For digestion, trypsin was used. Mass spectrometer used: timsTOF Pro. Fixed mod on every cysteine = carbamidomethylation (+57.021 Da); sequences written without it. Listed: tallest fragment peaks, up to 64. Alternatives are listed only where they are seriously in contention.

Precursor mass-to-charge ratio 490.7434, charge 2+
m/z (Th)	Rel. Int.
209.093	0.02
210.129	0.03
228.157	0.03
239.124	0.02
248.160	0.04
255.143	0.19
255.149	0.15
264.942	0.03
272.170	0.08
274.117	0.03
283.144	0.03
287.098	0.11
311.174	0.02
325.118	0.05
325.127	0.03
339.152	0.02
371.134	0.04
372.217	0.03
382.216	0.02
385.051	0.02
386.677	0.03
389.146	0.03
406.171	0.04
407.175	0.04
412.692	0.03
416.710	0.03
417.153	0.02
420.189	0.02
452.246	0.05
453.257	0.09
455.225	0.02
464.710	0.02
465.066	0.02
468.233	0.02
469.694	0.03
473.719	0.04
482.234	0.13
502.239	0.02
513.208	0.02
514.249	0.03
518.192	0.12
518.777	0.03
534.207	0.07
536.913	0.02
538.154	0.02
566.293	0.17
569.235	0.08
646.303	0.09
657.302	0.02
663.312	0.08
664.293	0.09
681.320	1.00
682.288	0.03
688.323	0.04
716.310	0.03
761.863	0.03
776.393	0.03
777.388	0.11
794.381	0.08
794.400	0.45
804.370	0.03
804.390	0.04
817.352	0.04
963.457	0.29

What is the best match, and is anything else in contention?
WIDNGFTK
Chance of being right: 99%

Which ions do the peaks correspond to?
681.320 (y6+) | 794.400 (y7+) | 566.293 (y5+) | 482.234 (p-NH3++) | 287.098 (internal DNG) | 664.293 (y6-NH3+) | 663.312 (y6-H2O+) | 569.235 (b5-NH3+) | 452.246 (y4+) | 248.160 (y2+) | 817.352 (b7-NH3+) | 776.393 (y7-H2O+) | 716.310 (b6-NH3+) | 420.189 (internal NGFT)

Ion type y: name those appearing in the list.
y2, y4, y5, y6 and y7.

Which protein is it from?
TonB-dependent receptor (CCNA_02048, A0A0H3C9P0), residues 217 to 224.

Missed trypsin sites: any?
None present.

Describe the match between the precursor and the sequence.
The theoretical m/z is 490.7454, which gives an error of -4.2 ppm.